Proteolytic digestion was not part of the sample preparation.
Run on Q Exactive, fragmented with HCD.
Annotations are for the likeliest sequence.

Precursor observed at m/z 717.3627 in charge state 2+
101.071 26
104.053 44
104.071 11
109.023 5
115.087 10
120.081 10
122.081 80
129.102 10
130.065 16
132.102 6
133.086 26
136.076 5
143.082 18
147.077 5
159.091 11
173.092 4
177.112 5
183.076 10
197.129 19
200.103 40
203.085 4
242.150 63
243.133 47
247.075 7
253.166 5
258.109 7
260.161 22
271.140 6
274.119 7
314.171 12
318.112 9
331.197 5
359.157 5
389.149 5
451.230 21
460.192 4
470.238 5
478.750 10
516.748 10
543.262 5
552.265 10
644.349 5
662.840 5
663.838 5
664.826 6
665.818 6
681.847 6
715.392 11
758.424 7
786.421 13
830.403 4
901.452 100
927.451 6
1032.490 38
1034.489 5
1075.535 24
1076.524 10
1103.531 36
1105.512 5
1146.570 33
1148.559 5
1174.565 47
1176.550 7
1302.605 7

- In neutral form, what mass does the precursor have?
  1432.711 Da, which is the difference m/z − 1.00728 multiplied by 2.

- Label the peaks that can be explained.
  y1 +I 132.10; y2 +Q 260.16; y3 +A 331.20; b5 644.35; b6 +A 715.39; b7 +A 786.42; b8 +D 901.45; b8(2+) 451.23; b9 +M 1032.49; b9(2+) 516.75; b10 +A 1103.53; b10(2+) 552.27; b11 +A 1174.57; b12 +Q 1302.61; y2-H2O 242.15; y2-NH3 243.13; y3-NH3 314.17; b2-NH3 253.17; b10-H2O(2+) 543.26; a7 758.42; a10 1075.54; a11 1146.57; int. AA-CO 115.09; int. AA 143.08; int. TA 173.09; int. AQ 200.10; int. MA 203.09; int. DM 247.08; int. AAD 258.11; int. AAQ 271.14; int. SW 274.12; int. ADM 318.11; int. TAAD 359.16; int. AADM 389.15; imm. Q 101.07; imm. M 104.05; imm. W 159.09

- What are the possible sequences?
  LRSWTAADMAAQI
ID confidence: confident, 99%
Lower-ranked matches: -

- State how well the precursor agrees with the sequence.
  The theoretical value, m/z 717.3639, yields a relative error of -1.7 ppm.

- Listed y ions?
  y1, y2 and y3.